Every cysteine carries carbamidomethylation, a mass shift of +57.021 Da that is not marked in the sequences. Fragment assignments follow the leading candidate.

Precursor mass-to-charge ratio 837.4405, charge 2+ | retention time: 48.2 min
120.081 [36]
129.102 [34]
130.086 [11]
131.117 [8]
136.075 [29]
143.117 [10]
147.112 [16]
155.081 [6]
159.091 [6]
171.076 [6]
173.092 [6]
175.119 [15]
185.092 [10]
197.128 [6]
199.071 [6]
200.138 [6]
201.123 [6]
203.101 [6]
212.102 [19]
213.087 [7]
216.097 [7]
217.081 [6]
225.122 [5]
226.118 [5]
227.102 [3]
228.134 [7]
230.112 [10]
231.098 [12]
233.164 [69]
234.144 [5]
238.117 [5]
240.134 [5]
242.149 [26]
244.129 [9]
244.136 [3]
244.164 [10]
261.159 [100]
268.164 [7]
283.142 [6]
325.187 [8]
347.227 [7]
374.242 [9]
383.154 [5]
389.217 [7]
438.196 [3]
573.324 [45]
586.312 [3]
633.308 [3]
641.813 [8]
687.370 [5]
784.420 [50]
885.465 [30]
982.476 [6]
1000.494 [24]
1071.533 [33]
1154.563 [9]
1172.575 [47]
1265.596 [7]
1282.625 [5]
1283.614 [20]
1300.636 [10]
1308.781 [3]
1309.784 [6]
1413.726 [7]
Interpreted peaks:
F immonium: 120.081
y(1)-H2O: 129.102
y(1)-NH3: 130.086
y(1): 147.112
int(TA-H2O): 155.081
int(TA): 173.092
int(DT-H2O): 199.071
int(SL): 201.123
int(PN): 212.102
int(DT): 217.081
int(PE): 227.102
int(QT): 230.112
a(2): 233.164
int(IQ): 242.149
b(2): 261.159
y(3): 347.227
b(3): 374.242
int(FIQ): 389.217
int(PNPE): 438.196
y(5): 573.324
y(12)-H2O++: 641.813
y(6): 687.370
y(7): 784.420
y(8): 885.465
y(9)-H2O: 982.476
y(9): 1000.494
y(10): 1071.533
y(11)-H2O: 1154.563
y(11): 1172.575
y(12)-H2O: 1282.625
y(12)-NH3: 1283.614
y(12): 1300.636
y(13): 1413.726
Likeliest peptide: IFIQTADTPNPESLK
Confidence: near certain, 99%
PTMs: none
Theoretical neutral mass: 1672.8672 Da
Explained intensity: 75%
Cleavages seen: 11 of 14
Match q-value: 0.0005
From protein: Scaffold protein Nfu/NifU N-terminal domain-containing protein (PTTT1_LOCUS37186, A0A8J9X7F5)
Protein positions: 6-20
Taxon: Phaeodactylum tricornutum
Precursor neutral mass: 1672.866 Da
Cleavage: one end was not made by the enzyme

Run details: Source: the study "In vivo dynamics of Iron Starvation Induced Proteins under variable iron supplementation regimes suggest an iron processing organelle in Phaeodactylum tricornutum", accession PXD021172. The sample was taken from Phaeodactylum tricornutum. Conditions of this sample: material: cells. Cleaved with trypsin. Mass spectrometer used: Q Exactive Plus.